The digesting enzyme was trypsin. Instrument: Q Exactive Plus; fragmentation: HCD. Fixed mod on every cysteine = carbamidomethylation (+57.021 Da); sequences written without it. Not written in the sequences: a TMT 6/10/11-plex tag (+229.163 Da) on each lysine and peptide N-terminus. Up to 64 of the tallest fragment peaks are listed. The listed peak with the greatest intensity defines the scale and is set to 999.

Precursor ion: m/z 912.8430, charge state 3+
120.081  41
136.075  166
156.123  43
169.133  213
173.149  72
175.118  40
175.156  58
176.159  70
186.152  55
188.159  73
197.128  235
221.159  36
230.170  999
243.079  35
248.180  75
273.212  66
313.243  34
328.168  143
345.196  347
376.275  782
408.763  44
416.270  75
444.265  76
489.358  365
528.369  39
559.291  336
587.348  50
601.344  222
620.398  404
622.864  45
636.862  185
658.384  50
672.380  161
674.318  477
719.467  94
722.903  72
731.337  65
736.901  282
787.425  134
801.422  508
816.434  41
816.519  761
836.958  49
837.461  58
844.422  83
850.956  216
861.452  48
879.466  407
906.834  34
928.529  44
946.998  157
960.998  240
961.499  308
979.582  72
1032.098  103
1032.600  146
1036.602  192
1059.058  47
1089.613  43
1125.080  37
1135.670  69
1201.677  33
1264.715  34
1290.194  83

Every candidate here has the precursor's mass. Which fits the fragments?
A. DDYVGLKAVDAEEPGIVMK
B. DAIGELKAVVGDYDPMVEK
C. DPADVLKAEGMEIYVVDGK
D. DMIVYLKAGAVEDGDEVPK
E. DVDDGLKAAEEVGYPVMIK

(E)

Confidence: 90%
Peak labels:
230.170  tag ion
376.275  y1
816.519  y5
801.422  b11++
674.318  b4
879.466  b13++
620.398  y3
489.358  y2
345.196  b1
559.291  b3
961.499  b14++ 13C
736.901  b10++
960.998  b14++
197.128  internal PV
601.344  b7++
850.956  b12++
169.133  internal PV-CO
1036.602  y7
636.862  b8++
136.075  Y immonium
672.380  b9++
1032.600  y15++ 13C
328.168  internal PVM
1032.098  y15++
719.467  y4
844.422  b6
444.265  b2
416.270  a2
979.582  y6
1135.670  y8
731.337  b5
1059.058  b16++
408.763  y5++
1089.613  y16++
528.369  internal GLK
906.834  prec-H2O+++
1264.715  y9
1201.677  b7